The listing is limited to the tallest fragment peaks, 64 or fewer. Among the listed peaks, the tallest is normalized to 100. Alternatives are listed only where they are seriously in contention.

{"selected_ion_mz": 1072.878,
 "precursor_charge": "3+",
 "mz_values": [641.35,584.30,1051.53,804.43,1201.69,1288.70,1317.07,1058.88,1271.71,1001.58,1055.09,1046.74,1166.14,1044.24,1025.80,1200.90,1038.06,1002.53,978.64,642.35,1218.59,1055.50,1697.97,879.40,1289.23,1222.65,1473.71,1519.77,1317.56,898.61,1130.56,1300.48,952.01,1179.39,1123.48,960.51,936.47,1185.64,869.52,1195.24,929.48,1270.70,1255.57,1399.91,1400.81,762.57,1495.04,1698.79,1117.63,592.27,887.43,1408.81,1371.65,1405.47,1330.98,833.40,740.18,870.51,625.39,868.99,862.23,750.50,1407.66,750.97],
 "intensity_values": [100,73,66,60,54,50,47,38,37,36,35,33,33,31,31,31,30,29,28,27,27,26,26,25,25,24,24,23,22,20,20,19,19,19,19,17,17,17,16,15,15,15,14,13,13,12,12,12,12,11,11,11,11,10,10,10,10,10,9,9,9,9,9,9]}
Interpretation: STTSVNLALALAQEGAAVGMLDADIYGPSQPR (0.90)
Calculated monoisotopic mass: 3215.6132 Da
Matched intensity: 34%
Bond coverage: 9 of 31
Observed mass: 3215.612 Da
Order not shown by the fragments: S1-L9, A10-A12, E14-V18, G19-L21, D22-I25, P28-Q30, P31-R32
Peak annotations: 641.35 -> y6 | 584.30 -> y5 | 804.43 -> y7 | 1288.70 -> b26^2 | 1317.07 -> b27^2 | 1038.06 -> y20^2 | 642.35 -> y6+i | 1218.59 -> y11 | 1697.97 -> b18 | 1473.71 -> b30^2 | 1519.77 -> y14 | 1270.70 -> b13 | 1698.79 -> b18+i | 887.43 -> b9 | 868.99 -> b19-H2O^2

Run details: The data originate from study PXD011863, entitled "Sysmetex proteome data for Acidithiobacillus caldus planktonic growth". In terms of species, the sample is from Acidithiobacillus caldus. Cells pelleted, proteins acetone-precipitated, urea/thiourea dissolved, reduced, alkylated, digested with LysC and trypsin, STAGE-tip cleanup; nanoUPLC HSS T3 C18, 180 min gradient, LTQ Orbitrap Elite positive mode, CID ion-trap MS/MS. Recorded for this sample: material: planktonic cells. The peptides result from digestion with trypsin. Spectra were acquired on LTQ Orbitrap Elite. Fragment tolerance: 0.5 m/z.